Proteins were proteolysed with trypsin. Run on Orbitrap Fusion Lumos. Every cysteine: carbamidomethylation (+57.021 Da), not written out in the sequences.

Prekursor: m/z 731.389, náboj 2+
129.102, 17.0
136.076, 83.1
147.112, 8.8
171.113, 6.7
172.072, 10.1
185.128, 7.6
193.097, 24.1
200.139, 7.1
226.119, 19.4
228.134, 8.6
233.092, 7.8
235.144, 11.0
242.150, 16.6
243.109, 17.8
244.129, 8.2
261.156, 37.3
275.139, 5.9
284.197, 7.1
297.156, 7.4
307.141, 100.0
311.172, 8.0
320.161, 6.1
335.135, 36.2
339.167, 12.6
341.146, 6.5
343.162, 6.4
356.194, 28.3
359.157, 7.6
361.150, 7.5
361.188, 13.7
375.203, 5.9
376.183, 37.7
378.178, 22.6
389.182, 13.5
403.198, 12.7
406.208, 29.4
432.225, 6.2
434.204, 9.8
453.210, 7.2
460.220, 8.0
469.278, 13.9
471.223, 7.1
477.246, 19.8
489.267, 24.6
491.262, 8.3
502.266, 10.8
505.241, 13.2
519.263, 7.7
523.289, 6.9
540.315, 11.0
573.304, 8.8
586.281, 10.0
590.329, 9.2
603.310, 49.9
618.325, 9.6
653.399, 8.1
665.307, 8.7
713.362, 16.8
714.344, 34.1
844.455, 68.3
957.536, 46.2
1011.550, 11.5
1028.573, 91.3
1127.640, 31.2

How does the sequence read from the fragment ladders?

The precursor's neutral mass is 1460.763 Da, given m/z 731.389 and charge 2+.

Series: y; read from: C-terminus; start: water plus a proton (19.018):
y1 147.112: +128.094 = K
y2 261.156: +114.044 = N
y3 376.183: +115.027 = D
y4 489.267: +113.084 = L/I
y5 603.310: +114.043 = N
y7 844.455: +241.145 = a gap that could be L/I + Q
y8 957.536: +113.081 = L/I
y9 1028.573: +71.037 = A
y10 1127.640: +99.067 = V
The last y ion falls 334.13 short of MH+, which corresponds to a gap, left open

The b ions, taken from the N-terminus, build up from a proton (1.007):
b? 172.072: +171.065 = a gap that could be G + N
b? 335.135: +163.063 = Y
b? 434.204: +99.069 = V
b? 505.241: +71.037 = A
b? 618.325: +113.084 = L/I

From these steps alone: {171.065}YVAL{241.145}NLDNK. L stands for leucine or isoleucine, which have the same mass.

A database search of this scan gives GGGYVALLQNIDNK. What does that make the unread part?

- GGG: calculated 171.064, observed 171.065
- LQ: calculated 241.143, observed 241.145
The whole peptide comes to 1460.762 Da, against 1460.763 measured.

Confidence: confident
Annotation: 129.102 [y1-H2O+], 136.076 [imm. Y], 147.112 [y1+], 171.113 [int VA], 172.072 [b3+], 185.128 [int AL], 200.139 [int NI-CO], 228.134 [int NI], 242.150 [int LQ], 243.109 [int QN], 244.129 [y2-NH3+], 261.156 [y2+], 284.197 [int VAL], 307.141 [a4+], 320.161 [int GYV], 335.135 [b4+], 343.162 [int NID], 356.194 [int LQN], 359.157 [y3-NH3+], 376.183 [y3+], 406.208 [a5+], 434.204 [b5+], 469.278 [int LLQN], 471.223 [int QNID], 477.246 [a6+], 489.267 [y4+], 505.241 [b6+], 586.281 [y5-NH3+], 590.329 [a7+], 603.310 [y5+], 618.325 [b7+], 713.362 [y6-H2O+], 714.344 [y6-NH3+], 844.455 [y7+], 957.536 [y8+], 1011.550 [y9-NH3+], 1028.573 [y9+], 1127.640 [y10+]